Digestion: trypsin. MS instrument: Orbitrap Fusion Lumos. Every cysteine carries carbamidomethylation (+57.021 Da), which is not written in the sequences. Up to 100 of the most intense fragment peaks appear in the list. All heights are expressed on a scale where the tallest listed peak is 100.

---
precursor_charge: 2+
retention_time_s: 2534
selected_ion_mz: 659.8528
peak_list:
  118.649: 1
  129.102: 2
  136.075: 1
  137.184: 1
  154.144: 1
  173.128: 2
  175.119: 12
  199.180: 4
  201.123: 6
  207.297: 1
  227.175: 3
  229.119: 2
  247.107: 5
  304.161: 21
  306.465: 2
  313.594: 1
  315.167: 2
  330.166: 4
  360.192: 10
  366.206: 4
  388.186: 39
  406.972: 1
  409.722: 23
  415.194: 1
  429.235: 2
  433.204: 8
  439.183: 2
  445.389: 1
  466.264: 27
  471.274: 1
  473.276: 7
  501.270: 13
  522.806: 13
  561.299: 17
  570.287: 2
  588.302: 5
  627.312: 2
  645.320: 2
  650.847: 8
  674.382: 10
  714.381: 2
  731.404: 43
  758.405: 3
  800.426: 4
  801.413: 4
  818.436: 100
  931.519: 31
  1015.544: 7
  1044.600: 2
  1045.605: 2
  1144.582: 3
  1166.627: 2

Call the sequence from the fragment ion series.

In neutral form, the 2+ precursor at m/z 659.8528 has a mass of 1317.691 Da.

The y ladder begins at 19.018 (water plus a proton) and is read from the C-terminus:
y1 175.119: +156.101 = R
y2 304.161: +129.042 = E
y3 433.204: +129.043 = E
y4 561.299: +128.095 = K
y5 674.382: +113.083 = L/I
y6 731.404: +57.022 = G
y7 818.436: +87.032 = S
y8 931.519: +113.083 = L/I
y9 1044.600: +113.081 = L/I
Remaining mass between the last y ion and MH+: 274.10 = maybe H + H

b series, read from the N-terminus, beginning at a proton (1.007):
b ion 388.186: +387.179 = a gap that this step does not resolve
b ion 501.270: +113.084 = L/I
b ion 588.302: +87.032 = S
b ion 645.320: +57.018 = G
b ion 758.405: +113.085 = L/I
b ion 1015.544: +257.139 = a gap consistent with E + K, or R + T
b ion 1144.582: +129.038 = E
Final b -> MH+ less water: 156.11 = R

What the steps support is [274.10 Da]LLSGLKEER; they leave the rest open. L is written for L/I.

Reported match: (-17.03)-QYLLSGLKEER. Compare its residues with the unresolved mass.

274.10: (-17.03)-QY, 274.095 by calculation
Peptide mass: 1317.693 Da (calculated).

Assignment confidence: very strong, 99%
Peak annotations:
immonium Y: 136.075
LS-CO internal: 173.128
y1: 175.119
LL-CO internal: 199.180
LS internal: 201.123
LL internal: 227.175
a2: 247.107
y2: 304.161
a3: 360.192
y6^2: 366.206
b3: 388.186
y7^2: 409.722
y3-H2O: 415.194
y3: 433.204
y8^2: 466.264
a4: 473.276
b4: 501.270
y9^2: 522.806
y4: 561.299
b5-H2O: 570.287
b5: 588.302
b6-H2O: 627.312
b6: 645.320
precursor-H2O^2: 650.847
y5: 674.382
y6-NH3: 714.381
y6: 731.404
b7: 758.405
y7-H2O: 800.426
y7-NH3: 801.413
y7: 818.436
y8: 931.519
b9: 1015.544
y9: 1044.600
y9+i: 1045.605
b10: 1144.582